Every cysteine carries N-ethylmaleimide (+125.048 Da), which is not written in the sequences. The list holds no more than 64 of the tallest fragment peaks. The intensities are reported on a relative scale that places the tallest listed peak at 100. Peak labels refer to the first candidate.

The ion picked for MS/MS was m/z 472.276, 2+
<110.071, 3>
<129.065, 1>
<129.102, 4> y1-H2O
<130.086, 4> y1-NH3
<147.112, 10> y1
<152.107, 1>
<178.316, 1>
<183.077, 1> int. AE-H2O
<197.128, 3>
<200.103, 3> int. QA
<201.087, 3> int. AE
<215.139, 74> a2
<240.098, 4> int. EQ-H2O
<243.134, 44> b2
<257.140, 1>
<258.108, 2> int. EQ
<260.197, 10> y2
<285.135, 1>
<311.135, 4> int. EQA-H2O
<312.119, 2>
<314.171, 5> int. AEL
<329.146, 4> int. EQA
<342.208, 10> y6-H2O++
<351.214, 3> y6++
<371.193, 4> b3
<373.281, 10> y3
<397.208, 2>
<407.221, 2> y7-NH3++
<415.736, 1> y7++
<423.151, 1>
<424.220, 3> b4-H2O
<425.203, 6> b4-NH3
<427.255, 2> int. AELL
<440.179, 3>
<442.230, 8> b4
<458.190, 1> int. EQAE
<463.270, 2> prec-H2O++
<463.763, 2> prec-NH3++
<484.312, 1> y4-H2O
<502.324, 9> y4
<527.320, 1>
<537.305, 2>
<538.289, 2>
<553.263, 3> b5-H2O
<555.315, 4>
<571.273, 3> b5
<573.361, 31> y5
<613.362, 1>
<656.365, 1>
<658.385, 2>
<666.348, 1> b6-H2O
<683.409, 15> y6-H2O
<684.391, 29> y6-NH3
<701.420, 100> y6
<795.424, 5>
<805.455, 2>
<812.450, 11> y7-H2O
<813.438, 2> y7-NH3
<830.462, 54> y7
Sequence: LEQAELLK (secure, 99%)
Formula: C42H74N10O14 | Calculated mass: 942.5386 Da | Matched intensity: 92% | Backbone bonds with an ion: 7 of 7 | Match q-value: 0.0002 | Precursor neutral mass: 942.537 Da

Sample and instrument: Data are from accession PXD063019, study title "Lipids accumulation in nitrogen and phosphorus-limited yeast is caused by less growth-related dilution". Species in the dataset: Yarrowia lipolytica and Rhodotorula toruloides. The sample: strain: IFO0880; material: cells; method: label-free data-dependent acquisition, Orbitrap Fusion Lumos. The protein sample was treated with trypsin for digestion. The fragmentation method was HCD.